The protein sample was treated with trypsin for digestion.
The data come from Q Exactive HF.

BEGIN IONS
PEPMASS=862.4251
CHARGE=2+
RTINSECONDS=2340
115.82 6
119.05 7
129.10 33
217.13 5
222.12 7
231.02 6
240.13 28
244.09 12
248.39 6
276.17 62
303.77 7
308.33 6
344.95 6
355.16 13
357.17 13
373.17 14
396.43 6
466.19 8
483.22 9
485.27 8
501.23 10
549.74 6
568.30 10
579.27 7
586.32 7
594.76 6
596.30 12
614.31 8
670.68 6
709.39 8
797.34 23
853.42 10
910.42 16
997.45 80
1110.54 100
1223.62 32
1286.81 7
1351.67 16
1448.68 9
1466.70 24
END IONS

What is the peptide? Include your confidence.
EKDQILSINYEDTR
Confidence in the match: near certain

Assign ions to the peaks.
- 276.17: y2
- 797.34: y6
- 910.42: y7
- 997.45: y8
- 1110.54: y9
- 1223.62: y10
- 1351.67: y11
- 1466.70: y12
- 373.17: b3
- 501.23: b4
- 614.31: b5
- 1448.68: b12
- 240.13: b2-H2O
- 355.16: b3-H2O
- 483.22: b4-H2O
- 596.30: b5-H2O
- 709.39: b6-H2O
- 586.32: a5
- 853.42: precursor-H2O(2+)
- 244.09: internal DQ
- 357.17: internal DQI
- 485.27: internal KDQI